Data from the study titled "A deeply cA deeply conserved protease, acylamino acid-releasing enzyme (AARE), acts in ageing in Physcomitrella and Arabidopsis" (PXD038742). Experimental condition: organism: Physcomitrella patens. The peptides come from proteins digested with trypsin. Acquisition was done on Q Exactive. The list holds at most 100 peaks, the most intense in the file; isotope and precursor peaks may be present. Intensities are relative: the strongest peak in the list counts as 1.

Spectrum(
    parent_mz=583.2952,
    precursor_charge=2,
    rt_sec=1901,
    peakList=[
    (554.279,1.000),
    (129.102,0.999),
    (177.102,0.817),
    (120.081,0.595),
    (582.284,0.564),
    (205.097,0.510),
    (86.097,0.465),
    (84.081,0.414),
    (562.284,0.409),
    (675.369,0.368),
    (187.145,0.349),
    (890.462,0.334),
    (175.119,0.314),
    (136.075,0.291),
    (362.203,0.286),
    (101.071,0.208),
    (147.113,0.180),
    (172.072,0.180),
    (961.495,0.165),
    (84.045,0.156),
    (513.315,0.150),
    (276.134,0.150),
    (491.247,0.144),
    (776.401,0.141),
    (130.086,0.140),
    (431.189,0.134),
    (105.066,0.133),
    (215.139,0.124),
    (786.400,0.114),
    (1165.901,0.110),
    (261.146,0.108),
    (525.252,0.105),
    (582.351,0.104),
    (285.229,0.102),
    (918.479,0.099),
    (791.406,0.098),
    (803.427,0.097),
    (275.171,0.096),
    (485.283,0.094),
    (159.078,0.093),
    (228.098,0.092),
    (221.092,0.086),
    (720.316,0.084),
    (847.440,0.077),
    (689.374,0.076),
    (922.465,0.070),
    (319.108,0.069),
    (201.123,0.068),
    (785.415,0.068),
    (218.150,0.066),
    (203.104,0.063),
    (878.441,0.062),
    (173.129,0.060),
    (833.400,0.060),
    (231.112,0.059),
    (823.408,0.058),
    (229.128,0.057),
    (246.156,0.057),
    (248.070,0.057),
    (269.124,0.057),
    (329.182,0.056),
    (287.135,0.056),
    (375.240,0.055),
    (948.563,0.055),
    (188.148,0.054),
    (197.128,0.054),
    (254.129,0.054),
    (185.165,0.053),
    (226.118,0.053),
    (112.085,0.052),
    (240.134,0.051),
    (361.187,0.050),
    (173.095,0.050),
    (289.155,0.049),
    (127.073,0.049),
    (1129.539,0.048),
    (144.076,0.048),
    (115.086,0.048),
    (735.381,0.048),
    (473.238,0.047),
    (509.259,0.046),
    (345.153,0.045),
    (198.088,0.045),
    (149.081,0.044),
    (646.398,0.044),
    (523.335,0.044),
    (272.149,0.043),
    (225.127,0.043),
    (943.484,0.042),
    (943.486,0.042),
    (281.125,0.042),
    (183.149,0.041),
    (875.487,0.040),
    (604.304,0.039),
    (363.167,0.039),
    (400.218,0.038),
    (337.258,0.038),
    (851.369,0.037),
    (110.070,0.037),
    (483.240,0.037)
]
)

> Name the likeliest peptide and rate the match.
GFASQLAESGAK
Reliability: near certain

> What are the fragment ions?
129.102 y1-H2O, 177.102 a2, 120.081 Imm-F, 205.097 b2, 86.097 Imm-L/I, 84.081 Imm-K-NH3, 562.284 y6, 675.369 y7, 890.462 y9, 362.203 y4, 101.071 Imm-Q, 147.113 y1, 961.495 y10, 84.045 Imm-E-H2O, 276.134 b3, 491.247 y5, 130.086 y1-NH3, 786.400 y8-NH3, 803.427 y8, 275.171 y3, 201.123 y2-NH3, 785.415 y8-H2O, 218.150 y2, 269.124 int. ASQ-H2O, 329.182 y7-H2O++, 287.135 int. ASQ, 473.238 y5-H2O, 345.153 b4-H2O, 943.484 y10-H2O, 604.304 b6, 363.167 b4, 400.218 int. ASQL

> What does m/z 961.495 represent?
That peak, m/z 961.495, is y10: the last 10 residues (ASQLAESGAK), charge 1+.

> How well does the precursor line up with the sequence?
Computed m/z 583.2960, giving -1.4 ppm error.

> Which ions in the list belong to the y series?
y1, y2, y3, y4, y5, y6, y7, y8, y9 and y10.

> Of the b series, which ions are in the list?
b2, b3, b4 and b6.